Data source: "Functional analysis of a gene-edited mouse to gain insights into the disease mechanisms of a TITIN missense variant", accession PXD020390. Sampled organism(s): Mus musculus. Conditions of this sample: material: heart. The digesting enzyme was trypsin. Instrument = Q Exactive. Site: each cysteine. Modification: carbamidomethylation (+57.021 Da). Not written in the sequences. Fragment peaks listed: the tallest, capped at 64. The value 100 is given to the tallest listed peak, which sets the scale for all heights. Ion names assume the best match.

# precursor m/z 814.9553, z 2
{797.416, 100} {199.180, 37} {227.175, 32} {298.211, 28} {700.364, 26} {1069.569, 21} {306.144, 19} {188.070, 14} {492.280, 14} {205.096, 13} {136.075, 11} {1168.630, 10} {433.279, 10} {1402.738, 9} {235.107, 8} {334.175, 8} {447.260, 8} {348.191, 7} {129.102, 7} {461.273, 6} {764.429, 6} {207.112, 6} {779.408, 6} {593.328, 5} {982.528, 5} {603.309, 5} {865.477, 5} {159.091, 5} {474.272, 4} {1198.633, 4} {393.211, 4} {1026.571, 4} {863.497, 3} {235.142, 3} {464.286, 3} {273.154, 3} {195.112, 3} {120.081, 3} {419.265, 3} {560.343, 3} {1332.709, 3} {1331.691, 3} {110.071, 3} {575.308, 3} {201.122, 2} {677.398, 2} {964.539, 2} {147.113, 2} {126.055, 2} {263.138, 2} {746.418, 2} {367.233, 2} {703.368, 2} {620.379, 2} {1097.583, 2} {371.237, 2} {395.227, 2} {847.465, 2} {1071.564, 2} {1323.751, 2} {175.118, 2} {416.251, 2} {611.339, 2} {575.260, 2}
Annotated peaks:
797.416: y7
199.180: a2
227.175: b2
298.211: b3
700.364: y6
1069.569: y10
306.144: y2
492.280: PPPTV internal
205.096: y1
136.075: imm Y
1168.630: y11
433.279: a4
1402.738: y13
235.107: AY internal
334.175: AYV internal
447.260: IAYV internal
348.191: IAY internal
461.273: b4
207.112: AY-CO internal
779.408: y7-H2O
593.328: PPPTVT internal
982.528: y9
603.309: y5
159.091: imm W
393.211: PPPT internal
235.142: YV-CO internal
273.154: SGK internal
195.112: PP internal
560.343: b5
1331.691: y12
201.122: TV internal
263.138: YV internal
395.227: PPTV internal
1323.751: b13
Best match: IIAYVSGKPPPTVTW (prob. 0.99)
Molecular formula: C79H121N17O20
Error: -0.8 ppm
Explained intensity: 81%
Organism: Mus musculus
Order not fixed by the main ion series: G7-K8, P11-V13